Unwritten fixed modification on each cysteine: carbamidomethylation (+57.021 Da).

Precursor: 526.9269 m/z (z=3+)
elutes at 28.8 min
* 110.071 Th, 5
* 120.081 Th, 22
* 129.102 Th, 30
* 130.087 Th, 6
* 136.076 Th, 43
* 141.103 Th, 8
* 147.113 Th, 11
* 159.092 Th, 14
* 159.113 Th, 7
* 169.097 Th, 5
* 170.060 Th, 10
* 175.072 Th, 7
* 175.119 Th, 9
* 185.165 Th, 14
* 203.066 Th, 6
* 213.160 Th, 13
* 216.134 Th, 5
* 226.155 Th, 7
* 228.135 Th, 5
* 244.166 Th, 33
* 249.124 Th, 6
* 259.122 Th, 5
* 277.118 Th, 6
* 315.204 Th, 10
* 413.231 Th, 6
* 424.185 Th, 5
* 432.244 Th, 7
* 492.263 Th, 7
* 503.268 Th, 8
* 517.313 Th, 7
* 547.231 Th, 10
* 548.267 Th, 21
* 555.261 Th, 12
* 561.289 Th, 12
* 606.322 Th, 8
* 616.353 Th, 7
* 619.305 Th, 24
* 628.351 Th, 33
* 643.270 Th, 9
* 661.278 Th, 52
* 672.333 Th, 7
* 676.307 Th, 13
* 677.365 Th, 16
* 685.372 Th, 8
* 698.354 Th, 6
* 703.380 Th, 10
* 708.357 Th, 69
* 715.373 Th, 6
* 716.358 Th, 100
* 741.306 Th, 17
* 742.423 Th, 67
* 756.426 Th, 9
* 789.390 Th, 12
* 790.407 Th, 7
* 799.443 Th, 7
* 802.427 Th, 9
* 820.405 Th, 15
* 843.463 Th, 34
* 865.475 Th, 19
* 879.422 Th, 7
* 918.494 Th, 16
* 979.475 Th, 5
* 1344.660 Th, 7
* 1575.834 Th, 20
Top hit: S(+27.99)SESKNPLFESTPK - 25% or SS(+27.99)ESKNPLFESTPK - 25% or SSES(+27.99)KNPLFESTPK - 20% or (+27.99)-SSESKNPLFESTPK - 15% or another sequence or form - 15%
Same sequence; the site is what is uncertain.
From protein: Large ribosomal subunit protein eL8B (RPL8B, Q5ANA1)
Location: 20-33
Precursor neutral mass: 1577.759 Da
Annotated peaks, assuming the first:
- y_1, 147.11
- y_2, 244.17
- y_4, 432.24
- y_5, 561.29
- y_6, 708.36
- y_8, 918.49
- b_2, 203.07
- b_5, 547.23
- b_6, 661.28
- y_1-18, 129.10
- y_1-17, 130.09
- y_2-18, 226.16
- b_6-18, 643.27
- b_7-17, 741.31
- a_2, 175.07
- immonium F, 120.08

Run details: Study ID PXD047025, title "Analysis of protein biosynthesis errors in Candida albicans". In terms of species, the sample is from Candida albicans. Conditions of this sample: strain: T0; genotype: wild type; material: cells; medium: YPD; time: exponential phase (OD 1.0-1.5). The digest was prepared with trypsin. Run on Q Exactive.